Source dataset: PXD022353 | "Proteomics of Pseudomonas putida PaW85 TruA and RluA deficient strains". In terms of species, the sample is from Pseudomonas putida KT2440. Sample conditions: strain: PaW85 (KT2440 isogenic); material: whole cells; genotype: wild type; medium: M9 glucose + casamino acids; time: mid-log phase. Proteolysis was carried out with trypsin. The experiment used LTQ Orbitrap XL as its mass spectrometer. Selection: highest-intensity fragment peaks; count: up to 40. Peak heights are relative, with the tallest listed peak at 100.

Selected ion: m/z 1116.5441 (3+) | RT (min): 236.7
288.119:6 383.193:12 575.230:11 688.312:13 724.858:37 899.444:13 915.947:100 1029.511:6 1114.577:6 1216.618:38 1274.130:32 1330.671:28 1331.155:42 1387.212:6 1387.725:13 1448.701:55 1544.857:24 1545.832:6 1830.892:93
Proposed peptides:
1. SAESAELLDGFAVNIPGEVPLFVNEDRSDEK: probable
Modifications: none; Formula: C146H227N37O53; Bond coverage: 9 of 30; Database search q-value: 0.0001; Protein: DUF4917 domain-containing protein (PP_1406, Q88N10); Protein positions: 201-231; Stretches of unproven order: S1-E3, S4-E6, G10-F11, A12-V13, N14-I15, P16-V19, P20-K31
Peak identities:
288.119 b3
383.193 int PGEV
575.230 b6
688.312 b7
724.858 y12++
915.947 y16++
1029.511 y18++
1114.577 y20++
1216.618 y22++
1274.130 y23++
1330.671 y24++
1387.212 y25++
1387.725 y25++ isotope
1448.701 y12
1830.892 y16